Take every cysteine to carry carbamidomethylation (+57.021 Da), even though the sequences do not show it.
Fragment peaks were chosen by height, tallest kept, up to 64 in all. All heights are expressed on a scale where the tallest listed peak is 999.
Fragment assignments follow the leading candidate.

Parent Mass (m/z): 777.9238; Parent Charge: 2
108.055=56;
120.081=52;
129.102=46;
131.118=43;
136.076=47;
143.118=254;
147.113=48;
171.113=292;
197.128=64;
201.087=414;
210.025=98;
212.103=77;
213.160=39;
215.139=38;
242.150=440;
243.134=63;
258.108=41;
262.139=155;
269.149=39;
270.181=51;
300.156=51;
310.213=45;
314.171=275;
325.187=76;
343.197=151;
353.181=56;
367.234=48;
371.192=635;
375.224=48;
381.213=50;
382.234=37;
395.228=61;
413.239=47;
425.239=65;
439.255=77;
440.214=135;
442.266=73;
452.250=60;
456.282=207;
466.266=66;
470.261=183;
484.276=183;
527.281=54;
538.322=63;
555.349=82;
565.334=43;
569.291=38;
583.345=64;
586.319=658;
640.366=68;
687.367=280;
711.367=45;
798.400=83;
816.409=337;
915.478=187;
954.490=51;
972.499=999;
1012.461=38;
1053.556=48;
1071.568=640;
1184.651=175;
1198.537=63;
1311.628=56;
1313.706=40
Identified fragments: 147.113 [y1] | 262.139 [y2] | 375.224 [y3] | 586.319 [y5] | 687.367 [y6] | 816.409 [y7] | 915.478 [y8] | 972.499 [y9] | 1071.568 [y10] | 1184.651 [y11] | 1313.706 [y12] | 171.113 [b2] | 242.150 [b3] | 371.192 [b4] | 484.276 [b5] | 583.345 [b6] | 640.366 [b7] | 129.102 [y1-18] | 569.291 [y5-17] | 798.400 [y7-18] | 954.490 [y9-18] | 1053.556 [y10-18] | 527.281 [y10-18^2] | 353.181 [b4-18] | 466.266 [b5-18] | 565.334 [b6-18] | 143.118 [a2] | 343.197 [a4] | 456.282 [a5] | 555.349 [a6] | 201.087 [internal-AE] | 212.103 [internal-PN] | 213.160 [internal-IV] | 215.139 [internal-EI-28] | 243.134 [internal-EI] | 270.181 [internal-IVG] | 314.171 [internal-IAE] | 325.187 [internal-PNI] | 413.239 [internal-AEIV] | 440.214 [internal-PNID]
Ranking:
1. GIAEIVGVETPNIDK [0.99]
PTMs: none; Chemical formula: C68H115N17O24; Calculated mass: 1553.8301 Da; Precursor error: +1.9 ppm; Intensity explained: 84%; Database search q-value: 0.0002; Residues whose order the peaks leave open: G1-I2, P11-N12

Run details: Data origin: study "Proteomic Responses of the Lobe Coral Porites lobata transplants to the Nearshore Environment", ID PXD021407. This sample is of Porites lobata origin. Conditions of this sample: material: coral fragment; extract: host S9 post-mitochondrial protein fraction, tryptic digest. Protease for the digest: trypsin. Setup: Q Exactive, HCD.